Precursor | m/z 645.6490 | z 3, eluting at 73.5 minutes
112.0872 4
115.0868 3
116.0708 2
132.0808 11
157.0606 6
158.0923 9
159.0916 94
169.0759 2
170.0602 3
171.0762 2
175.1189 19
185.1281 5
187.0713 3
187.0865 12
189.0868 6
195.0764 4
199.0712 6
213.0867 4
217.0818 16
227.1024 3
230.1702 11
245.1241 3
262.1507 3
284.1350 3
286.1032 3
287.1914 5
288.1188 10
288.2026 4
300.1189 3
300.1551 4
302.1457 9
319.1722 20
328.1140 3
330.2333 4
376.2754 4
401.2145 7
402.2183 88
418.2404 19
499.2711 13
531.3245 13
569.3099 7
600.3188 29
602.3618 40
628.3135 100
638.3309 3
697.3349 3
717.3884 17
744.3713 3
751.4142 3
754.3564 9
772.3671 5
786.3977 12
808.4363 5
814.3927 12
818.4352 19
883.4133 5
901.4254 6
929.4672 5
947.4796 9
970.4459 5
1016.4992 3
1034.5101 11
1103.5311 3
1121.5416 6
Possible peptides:
1. (+229.16)-GDPEWSSETDALVGSR (prob. 99%)
Elemental formula: C79[13C]4H128N21[15N]O31 | Precursor mass error: +1.6 ppm | From protein: Transmembrane protein 179B (TMEM179B, Q7Z7N9) | Location: 200-215 | Species: Homo sapiens | Neutral mass: 1933.925 Da
Identified fragments:
mz,ion
112.0872,immonium R-NH3
158.0923,y1-NH3
159.0916,immonium W
175.1189,y1
185.1281,int AL
187.0713,int DA
189.0868,int SE-CO
199.0712,int SE-H2O
213.0867,int DP
217.0818,int SE
227.1024,int PE
230.1702,whole tag
245.1241,y2-NH3
262.1507,y2
287.1914,b1
288.1188,int TDA
300.1551,int DAL
302.1457,y3-NH3
319.1722,y3
401.2145,y4-NH3
402.2183,b2
418.2404,y4
499.2711,b3
531.3245,y5
600.3188,a4
602.3618,y6
628.3135,b4
717.3884,y7
786.3977,a5
814.3927,b5
818.4352,y8
883.4133,b6-H2O
901.4254,b6
929.4672,y9-H2O
947.4796,y9
970.4459,b7-H2O
1016.4992,y10-H2O
1034.5101,y10
1103.5311,y11-H2O
1121.5416,y11

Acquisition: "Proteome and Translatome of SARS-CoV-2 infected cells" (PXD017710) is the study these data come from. The analysed material came from Homo sapiens. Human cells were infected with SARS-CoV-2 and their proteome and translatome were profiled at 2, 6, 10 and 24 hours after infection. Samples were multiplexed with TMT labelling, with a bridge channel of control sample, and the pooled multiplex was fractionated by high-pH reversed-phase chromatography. Methanol/chloroform precipitation, urea lysis, LysC/trypsin digestion, C18 SepPak desalting, TMT labelling, pooling, high-pH reversed-phase fractionation (8 fractions); Q Exactive HF. The protein sample was treated with trypsin for digestion. The fragmentation method was HCD, and the measurements were made on Q Exactive HF.